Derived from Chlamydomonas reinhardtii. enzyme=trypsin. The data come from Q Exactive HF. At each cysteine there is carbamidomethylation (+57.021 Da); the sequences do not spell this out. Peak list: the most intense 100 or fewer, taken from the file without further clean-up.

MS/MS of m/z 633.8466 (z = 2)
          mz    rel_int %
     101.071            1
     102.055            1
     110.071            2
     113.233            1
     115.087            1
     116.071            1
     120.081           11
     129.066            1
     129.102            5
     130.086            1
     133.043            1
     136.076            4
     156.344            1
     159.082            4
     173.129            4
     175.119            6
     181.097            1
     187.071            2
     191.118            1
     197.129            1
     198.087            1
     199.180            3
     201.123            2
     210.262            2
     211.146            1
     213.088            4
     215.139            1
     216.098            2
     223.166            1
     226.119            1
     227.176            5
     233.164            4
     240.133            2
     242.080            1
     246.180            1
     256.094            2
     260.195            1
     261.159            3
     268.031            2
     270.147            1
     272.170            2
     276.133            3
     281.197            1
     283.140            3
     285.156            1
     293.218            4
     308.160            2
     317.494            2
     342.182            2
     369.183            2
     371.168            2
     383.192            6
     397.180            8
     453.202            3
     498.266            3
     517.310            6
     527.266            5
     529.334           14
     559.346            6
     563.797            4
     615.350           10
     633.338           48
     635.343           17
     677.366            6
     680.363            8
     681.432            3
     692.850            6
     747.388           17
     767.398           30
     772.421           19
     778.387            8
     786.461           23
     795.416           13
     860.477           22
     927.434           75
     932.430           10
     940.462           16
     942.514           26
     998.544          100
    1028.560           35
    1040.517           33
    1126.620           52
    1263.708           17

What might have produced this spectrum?
LLICSYGAITR
Conf.: very strong
Not ruled out: -

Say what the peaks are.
[(133.043, "imm C(cam)"), (136.076, "imm Y"), (175.119, "y1"), (199.180, "a2"), (227.176, "b2"), (517.310, "y5"), (680.363, "y6"), (767.398, "y7"), (927.434, "y8"), (1040.517, "y9")]

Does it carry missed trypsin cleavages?
None were missed.

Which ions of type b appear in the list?
b2.

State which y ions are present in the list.
y1, y5, y6, y7, y8 and y9.

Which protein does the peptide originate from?
Uncharacterized protein (CHLRE_02g115900v5, A0A2K3E3A6), residues 172 to 182 (not unique: other genes encoding it, 2).